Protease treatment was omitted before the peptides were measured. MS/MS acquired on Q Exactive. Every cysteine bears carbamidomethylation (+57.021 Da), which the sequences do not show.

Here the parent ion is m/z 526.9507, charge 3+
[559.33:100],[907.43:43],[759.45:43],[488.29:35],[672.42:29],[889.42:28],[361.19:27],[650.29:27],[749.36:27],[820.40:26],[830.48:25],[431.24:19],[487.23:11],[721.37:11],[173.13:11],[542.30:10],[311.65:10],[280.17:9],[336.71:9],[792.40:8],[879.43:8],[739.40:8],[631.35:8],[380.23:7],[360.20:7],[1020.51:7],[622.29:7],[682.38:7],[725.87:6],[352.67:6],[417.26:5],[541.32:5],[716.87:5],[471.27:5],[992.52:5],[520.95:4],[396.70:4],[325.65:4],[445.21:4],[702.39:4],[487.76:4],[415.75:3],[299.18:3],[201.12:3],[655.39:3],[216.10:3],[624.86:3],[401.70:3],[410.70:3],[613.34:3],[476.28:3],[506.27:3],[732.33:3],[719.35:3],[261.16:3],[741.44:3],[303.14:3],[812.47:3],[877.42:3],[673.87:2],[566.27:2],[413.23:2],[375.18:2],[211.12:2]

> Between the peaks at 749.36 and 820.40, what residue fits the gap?
The gap equals 71.04 and corresponds to alanine (A), which has a residue mass of 71.04.

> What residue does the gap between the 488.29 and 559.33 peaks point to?
Peak-to-peak difference 71.04; matches alanine (A), residue mass 71.04.

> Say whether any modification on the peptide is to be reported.
No modifications to list.

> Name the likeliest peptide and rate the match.
TNDRYVASLAARNK
Reliability: 99%
Lower-ranked matches: nothing close

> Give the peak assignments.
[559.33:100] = y5+,[907.43:43] = b8+,[759.45:43] = y7+,[488.29:35] = y4+,[672.42:29] = y6+,[889.42:28] = b8-H2O+,[361.19:27] = unassigned,[650.29:27] = b5+,[749.36:27] = b6+,[820.40:26] = b7+,[830.48:25] = y8+,[431.24:19] = unassigned,[487.23:11] = b4+,[721.37:11] = a6+,[173.13:11] = int SL-CO,[542.30:10] = y5-NH3+,[311.65:10] = unassigned,[280.17:9] = y5++,[336.71:9] = y6++,[792.40:8] = a7+,[879.43:8] = a8+,[739.40:8] = y13++,[631.35:8] = unassigned,[380.23:7] = y7++,[360.20:7] = unassigned,[1020.51:7] = b9+,[622.29:7] = a5+,[682.38:7] = y12++,[725.87:6] = unassigned,[352.67:6] = unassigned,[417.26:5] = y3+,[541.32:5] = unassigned,[716.87:5] = b13++,[471.27:5] = y4-NH3+,[992.52:5] = a9+,[520.95:4] = precursor-H2O+++,[396.70:4] = unassigned,[325.65:4] = b5++,[445.21:4] = b8-H2O++,[702.39:4] = unassigned,[487.76:4] = unassigned,[415.75:3] = y8++,[299.18:3] = int AAR,[201.12:3] = int SL,[655.39:3] = y6-NH3+,[216.10:3] = b2+,[624.86:3] = y11++,[401.70:3] = b7-H2O++,[410.70:3] = b7++,[613.34:3] = unassigned,[476.28:3] = unassigned,[506.27:3] = unassigned,[732.33:3] = b6-NH3+,[719.35:3] = unassigned,[261.16:3] = y2+,[741.44:3] = y7-H2O+,[303.14:3] = unassigned,[812.47:3] = y8-H2O+,[877.42:3] = unassigned,[673.87:2] = y12-NH3++,[566.27:2] = unassigned,[413.23:2] = int AARN,[375.18:2] = b6++,[211.12:2] = unassigned